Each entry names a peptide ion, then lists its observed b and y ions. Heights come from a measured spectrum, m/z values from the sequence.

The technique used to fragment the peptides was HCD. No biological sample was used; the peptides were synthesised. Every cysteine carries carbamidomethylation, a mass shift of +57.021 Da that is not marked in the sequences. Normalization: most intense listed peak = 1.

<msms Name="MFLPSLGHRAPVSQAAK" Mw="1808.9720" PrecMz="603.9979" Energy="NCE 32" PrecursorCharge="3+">
<mz_array>147.113 218.150 279.116 289.187 392.200 504.278 561.312 603.346 617.854 661.370 700.399 709.897 766.439 771.436 839.973</mz_array>
<intensity_array>0.03 0.03 0.35 0.03 0.04 0.03 0.04 0.01 0.04 0.11 0.02 1.00 0.27 0.02 0.10</intensity_array>
<assignment>"y1" "y2" "b2" "y3" "b3" "y5" "y11(2+)" "y6" "y12(2+)" "y13(2+)" "y7" "y14(2+)" "y15(2+)" "y8" "y16(2+)"</assignment>
</msms>

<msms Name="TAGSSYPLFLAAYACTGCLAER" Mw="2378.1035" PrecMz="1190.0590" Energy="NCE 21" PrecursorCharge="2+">
<mz_array>175.119 304.162 317.146 375.199 404.178 488.283 567.241 648.313 664.294 705.335 777.378 806.383 906.942 924.446 966.413 988.474 1031.990 1037.450 1075.506 1104.017 1108.567 1179.604 1200.514 1271.551 1342.588 1413.705 1455.672 1573.736 1602.740 1674.783 1715.824 1812.877</mz_array>
<intensity_array>0.14 0.16 0.03 0.15 0.05 0.10 0.57 0.09 0.03 0.23 0.17 0.24 0.53 0.29 0.52 0.23 0.05 0.92 0.03 0.20 0.24 0.26 0.84 0.77 1.00 0.11 0.53 0.04 0.25 0.04 0.05 0.85</intensity_array>
<assignment>"y1" "y2" "b4" "y3" "b5" "y4" "b6" "y5" "b7" "y6" "b8" "y7" "y16(2+)" "b9" "y8" "y17(2+)" "y18(2+)" "y9" "y19(2+)" "y20(2+)" "b11" "b12" "y10" "y11" "y12" "b14" "y13" "b15" "y14" "b16" "y15" "y16"</assignment>
</msms>

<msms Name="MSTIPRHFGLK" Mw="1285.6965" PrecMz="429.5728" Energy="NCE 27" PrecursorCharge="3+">
<mz_array>147.113 219.080 260.197 317.218 427.753 464.287 484.295 534.819 578.335 854.500</mz_array>
<intensity_array>0.06 0.04 0.02 0.03 0.26 0.03 0.07 0.23 1.00 0.12</intensity_array>
<assignment>"y1" "b2" "y2" "y3" "y7(2+)" "y4" "y8(2+)" "y9(2+)" "y10(2+)" "y7"</assignment>
</msms>

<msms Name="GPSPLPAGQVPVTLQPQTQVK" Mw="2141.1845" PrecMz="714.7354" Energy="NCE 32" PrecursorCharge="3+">
<mz_array>147.113 155.081 242.114 339.166 350.703 452.250 620.340 700.399 805.420 828.457 904.489 1042.589 1100.610 1201.658 1238.710 1314.742</mz_array>
<intensity_array>0.46 0.17 0.20 0.11 0.14 0.46 0.17 0.69 0.51 0.11 1.00 0.11 0.29 0.23 0.11 0.17</intensity_array>
<assignment>"y1" "b2" "b3" "b4" "y6(2+)" "b5" "b7" "y6" "b9" "y7" "b10" "y9" "b12" "b13" "y11" "b14"</assignment>
</msms>

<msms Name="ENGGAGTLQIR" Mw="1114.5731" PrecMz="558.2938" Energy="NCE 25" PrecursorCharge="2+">
<mz_array>175.119 244.093 288.203 301.114 358.136 379.730 408.240 416.262 429.173 436.751 493.773 529.346 630.393 687.415 758.452 815.473 872.495</mz_array>
<intensity_array>0.12 0.10 0.14 0.02 0.02 0.01 0.02 0.20 0.03 0.04 0.02 0.27 0.19 1.00 0.24 0.14 0.39</intensity_array>
<assignment>"y1" "b2" "y2" "b3" "b4" "y7(2+)" "y8(2+)" "y3" "b5" "y9(2+)" "y10(2+)" "y4" "y5" "y6" "y7" "y8" "y9"</assignment>
</msms>

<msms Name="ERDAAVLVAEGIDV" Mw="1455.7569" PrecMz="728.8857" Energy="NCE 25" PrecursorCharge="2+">
<mz_array>118.086 233.113 346.197 378.206 403.219 427.740 463.259 472.215 527.780 532.261 543.252 556.291 603.298 612.833 642.321 670.346 702.367 755.405 815.451 854.473 914.519 925.510 1054.553 1111.574 1224.658 1339.685</mz_array>
<intensity_array>0.02 0.46 0.06 0.06 0.10 0.29 0.28 0.04 0.22 0.16 0.07 0.49 0.33 0.12 0.35 0.13 0.10 0.40 0.08 1.00 0.02 0.47 0.38 0.76 0.20 0.04</intensity_array>
<assignment>"y1" "y2" "y3" "b7(2+)" "y4" "b8(2+)" "b9(2+)" "b4" "b10(2+)" "y5" "b5" "b11(2+)" "y6" "b12(2+)" "b6" "b13(2+)" "y7" "b7" "y8" "b8" "y9" "b9" "b10" "b11" "b12" "b13"</assignment>
</msms>

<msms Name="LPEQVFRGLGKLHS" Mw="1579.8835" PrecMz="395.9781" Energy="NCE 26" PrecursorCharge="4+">
<mz_array>106.050 243.109 356.193 434.262 457.589 489.940 507.796 541.309 557.330 613.356 621.359 685.881</mz_array>
<intensity_array>0.02 0.04 0.01 0.01 0.01 1.00 0.05 0.02 0.07 0.02 0.16 0.12</intensity_array>
<assignment>"y1" "y2" "y3" "y8(2+)" "y12(3+)" "y13(3+)" "y9(2+)" "y5" "y10(2+)" "b11(2+)" "y11(2+)" "y12(2+)"</assignment>
</msms>

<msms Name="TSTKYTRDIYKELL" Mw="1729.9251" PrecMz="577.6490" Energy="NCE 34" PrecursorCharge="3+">
<mz_array>132.102 189.087 245.186 374.229 418.230 419.725 477.238 502.324 533.780 575.827 581.293 615.312 657.359 679.359 721.406 743.880 771.930 800.422 815.446 953.469 1066.553 1229.616 1313.710</mz_array>
<intensity_array>0.95 0.98 1.00 0.08 0.03 0.07 0.32 0.15 0.25 0.15 0.12 0.32 0.87 0.60 0.40 0.97 0.42 0.15 0.17 0.10 0.17 0.25 0.07</intensity_array>
<assignment>"y1" "b2" "y2" "y3" "b4" "b7(2+)" "b8(2+)" "y4" "b9(2+)" "y9(2+)" "b5" "b10(2+)" "y10(2+)" "b11(2+)" "y11(2+)" "b12(2+)" "y12(2+)" "b13(2+)" "y13(2+)" "b8" "b9" "b10" "y10"</assignment>
</msms>

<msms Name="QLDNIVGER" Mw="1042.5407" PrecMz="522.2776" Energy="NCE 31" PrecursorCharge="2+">
<mz_array>175.119 242.150 304.162 357.177 361.183 460.251 573.336 687.378 802.405 915.489</mz_array>
<intensity_array>0.22 0.07 0.03 0.02 0.84 1.00 0.28 0.33 0.98 0.16</intensity_array>
<assignment>"y1" "b2" "y2" "b3" "y3" "y4" "y5" "y6" "y7" "y8"</assignment>
</msms>

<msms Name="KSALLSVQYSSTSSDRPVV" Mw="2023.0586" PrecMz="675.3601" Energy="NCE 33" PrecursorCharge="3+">
<mz_array>118.086 216.134 217.155 287.171 300.689 314.207 350.224 380.203 400.255 414.253 470.309 495.785 513.340 539.301 585.336 599.291 600.372 672.367 699.440 759.400 827.499 855.936 860.447 947.479 948.489 953.997 990.562 1034.511 1077.594 1197.575</mz_array>
<intensity_array>0.24 0.05 0.01 0.04 0.03 0.16 0.06 0.03 0.19 0.11 0.28 0.09 0.42 0.06 0.27 0.04 0.44 0.67 0.53 1.00 0.75 0.05 0.49 0.53 0.27 0.04 0.13 0.38 0.05 0.16</intensity_array>
<assignment>"y1" "b2" "y2" "b3" "b6(2+)" "y3" "b7(2+)" "y7(2+)" "b4" "b8(2+)" "y4" "b9(2+)" "b5" "b10(2+)" "y5" "y11(2+)" "b6" "y6" "b7" "y7" "b8" "b16(2+)" "y8" "y9" "y18(2+)" "b18(2+)" "b9" "y10" "b10" "y11"</assignment>
</msms>

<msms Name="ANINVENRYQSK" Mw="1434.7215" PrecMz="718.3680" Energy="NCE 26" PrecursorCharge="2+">
<mz_array>186.087 234.145 569.286 625.828 924.453 1137.565 1202.591</mz_array>
<intensity_array>1.00 0.50 0.50 1.00 1.00 1.00 0.50</intensity_array>
<assignment>"b2" "y2" "y9(2+)" "y10(2+)" "y7" "y9" "b10"</assignment>
</msms>

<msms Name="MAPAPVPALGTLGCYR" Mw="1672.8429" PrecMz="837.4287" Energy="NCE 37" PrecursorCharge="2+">
<mz_array>175.119 203.085 300.138 338.182 371.175 468.228 498.213 554.284 555.234 567.296 668.318 769.366 826.388 939.472 1010.509 1107.562 1206.630 1303.683 1374.720 1471.773</mz_array>
<intensity_array>0.08 0.12 0.20 0.03 0.03 0.02 0.02 0.11 0.07 0.01 0.05 0.05 0.25 0.17 0.11 1.00 0.06 0.42 0.07 0.04</intensity_array>
<assignment>"y1" "b2" "b3" "y2" "b4" "b5" "y3" "y10(2+)" "y4" "b6" "y5" "y6" "y7" "y8" "y9" "y10" "y11" "y12" "y13" "y14"</assignment>
</msms>

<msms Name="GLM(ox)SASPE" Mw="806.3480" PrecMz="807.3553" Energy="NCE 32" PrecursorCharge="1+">
<mz_array>171.113 245.113 318.148 332.145 405.180 476.217 563.249</mz_array>
<intensity_array>0.12 1.00 0.51 0.36 0.42 0.23 0.46</intensity_array>
<assignment>"b2" "y2" "b3" "y3" "b4" "b5" "b6"</assignment>
</msms>